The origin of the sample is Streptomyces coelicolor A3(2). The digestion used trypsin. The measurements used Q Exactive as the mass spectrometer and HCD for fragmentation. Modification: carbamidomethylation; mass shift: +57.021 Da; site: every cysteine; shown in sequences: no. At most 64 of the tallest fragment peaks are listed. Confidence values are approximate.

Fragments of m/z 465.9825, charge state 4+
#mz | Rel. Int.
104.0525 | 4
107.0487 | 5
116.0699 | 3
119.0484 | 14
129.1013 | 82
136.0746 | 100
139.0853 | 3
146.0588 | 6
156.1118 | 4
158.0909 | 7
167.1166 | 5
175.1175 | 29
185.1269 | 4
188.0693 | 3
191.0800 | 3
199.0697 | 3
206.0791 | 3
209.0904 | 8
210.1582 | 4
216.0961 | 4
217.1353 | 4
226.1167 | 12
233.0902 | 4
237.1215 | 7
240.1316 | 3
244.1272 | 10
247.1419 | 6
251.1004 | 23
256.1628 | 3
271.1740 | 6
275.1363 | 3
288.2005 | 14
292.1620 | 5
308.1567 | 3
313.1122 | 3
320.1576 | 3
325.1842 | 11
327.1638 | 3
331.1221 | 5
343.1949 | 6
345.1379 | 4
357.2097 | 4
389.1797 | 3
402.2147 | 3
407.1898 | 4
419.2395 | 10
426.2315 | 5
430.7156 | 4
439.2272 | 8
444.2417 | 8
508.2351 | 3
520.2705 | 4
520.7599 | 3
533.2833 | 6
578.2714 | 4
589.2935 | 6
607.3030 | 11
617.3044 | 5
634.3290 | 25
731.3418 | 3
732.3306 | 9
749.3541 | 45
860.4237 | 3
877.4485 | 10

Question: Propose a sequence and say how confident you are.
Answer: DKVTYVDYKDTNMLR
Certainty: 0.98
Other contenders: none close

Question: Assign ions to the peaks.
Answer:
  104.0525 immonium M
  136.0746 immonium Y
  158.0909 y_1-NH3+
  175.1175 y_1+
  216.0961 int(TN)
  226.1167 b_2-H2O+
  244.1272 b_2+
  271.1740 y_2-NH3+
  288.2005 y_2+
  292.1620 int(YK)
  313.1122 int(DTN-H2O)
  325.1842 b_3-H2O+
  331.1221 int(DTN)
  343.1949 b_3+
  402.2147 y_3-NH3+
  407.1898 int(DYK)
  419.2395 y_3+
  426.2315 b_4-H2O+
  430.7156 y_7-NH3++
  439.2272 y_7++
  444.2417 b_4+
  508.2351 int(YKDT)
  520.7599 y_8++
  533.2833 y_4+
  578.2714 y_9++
  589.2935 b_5-H2O+
  607.3030 b_5+
  617.3044 y_5-NH3+
  634.3290 y_5+
  731.3418 y_6-H2O+
  732.3306 y_6-NH3+
  749.3541 y_6+
  860.4237 y_7-NH3+
  877.4485 y_7+

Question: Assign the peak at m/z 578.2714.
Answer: The ion y_9++ accounts for m/z 578.2714: the last 9 residues (DYKDTNMLR), charge 2+.

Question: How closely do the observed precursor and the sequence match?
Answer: The mass error is -4.2 ppm, as the calculated m/z is 465.9845.

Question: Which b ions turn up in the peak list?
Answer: b2, b3, b4 and b5.